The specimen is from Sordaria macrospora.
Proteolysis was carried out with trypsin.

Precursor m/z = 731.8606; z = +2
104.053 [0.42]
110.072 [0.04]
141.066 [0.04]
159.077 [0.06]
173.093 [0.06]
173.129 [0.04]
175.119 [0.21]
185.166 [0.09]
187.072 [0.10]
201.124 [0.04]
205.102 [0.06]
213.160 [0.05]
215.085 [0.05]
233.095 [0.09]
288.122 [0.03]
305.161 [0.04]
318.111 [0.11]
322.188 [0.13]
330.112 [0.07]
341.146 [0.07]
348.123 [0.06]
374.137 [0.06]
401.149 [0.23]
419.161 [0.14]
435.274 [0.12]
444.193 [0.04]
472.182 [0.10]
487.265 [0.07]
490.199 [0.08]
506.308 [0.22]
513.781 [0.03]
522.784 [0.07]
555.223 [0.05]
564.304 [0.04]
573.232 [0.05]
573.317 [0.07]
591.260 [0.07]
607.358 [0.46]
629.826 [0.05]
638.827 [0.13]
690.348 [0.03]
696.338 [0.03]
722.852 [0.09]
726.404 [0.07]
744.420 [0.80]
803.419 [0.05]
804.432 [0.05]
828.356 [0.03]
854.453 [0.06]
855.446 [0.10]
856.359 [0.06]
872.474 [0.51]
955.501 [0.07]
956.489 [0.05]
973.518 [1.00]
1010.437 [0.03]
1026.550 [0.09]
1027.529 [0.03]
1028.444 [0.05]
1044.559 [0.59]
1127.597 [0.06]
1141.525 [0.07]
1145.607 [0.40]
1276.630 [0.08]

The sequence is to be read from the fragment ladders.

The precursor's neutral mass is 1461.707 Da, given m/z 731.8606 and charge 2+.

Series: y; read from: C-terminus; start: water plus a proton (19.018):
y1 175.119: +156.101 = R
y2 322.188: +147.069 = F
y3 435.274: +113.086 = L/I
y4 506.308: +71.034 = A
y5 607.358: +101.050 = T
y6 744.420: +137.062 = H
y7 872.474: +128.054 = Q
y8 973.518: +101.044 = T
y9 1044.559: +71.041 = A
y10 1145.607: +101.048 = T
y11 1276.630: +131.023 = M
Last y -> MH+ (whole peptide): 186.08 = maybe W, or A + D, or E + G, or S + V; order not shown

The b ladder begins at 1.007 (a proton) and is read from the N-terminus:
b(n) 187.072: +186.065 = maybe W, or A + D, or E + G; order not shown
b(n) 318.111: +131.039 = M
b(n) 419.161: +101.050 = T
b(n) 490.199: +71.038 = A
b(n) 856.359: +366.160 = an unresolved gap
b(n) 1028.444: +172.085 = maybe A + T; order not shown
b(n) 1141.525: +113.081 = L/I
Remaining mass between the last b ion and MH+ - H2O: 303.18 = maybe F + R; order not shown

Result: [186.065]MTATQHTALFR, incomplete where a mass is shown. L is written for L/I.

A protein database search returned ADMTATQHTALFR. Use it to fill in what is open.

Gap 186.065 -> AD (186.064)
Total: 1461.703 Da calculated, 1461.707 Da from the precursor.

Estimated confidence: 0.99
Peak assignments:
104.053: M immonium
110.072: H immonium
159.077: a2+
173.093: int TA
175.119: y1+
187.072: b2+
205.102: int MT-CO
215.085: int MT-H2O
233.095: int MT
305.161: y2-NH3+
318.111: b3+
322.188: y2+
330.112: int DMT-H2O
348.123: int DMT
401.149: b4-H2O+
419.161: b4+
435.274: y3+
472.182: b5-H2O+
487.265: y8++
490.199: b5+
506.308: y4+
513.781: y9-H2O++
522.784: y9++
564.304: y10-H2O++
573.232: b6-H2O+
607.358: y5+
629.826: y11-H2O++
638.827: y11++
696.338: y12++
722.852: parent-H2O++
726.404: y6-H2O+
744.420: y6+
854.453: y7-H2O+
855.446: y7-NH3+
856.359: b8+
872.474: y7+
955.501: y8-H2O+
956.489: y8-NH3+
973.518: y8+
1010.437: b10-H2O+
1026.550: y9-H2O+
1027.529: y9-NH3+
1028.444: b10+
1044.559: y9+
1127.597: y10-H2O+
1141.525: b11+
1145.607: y10+
1276.630: y11+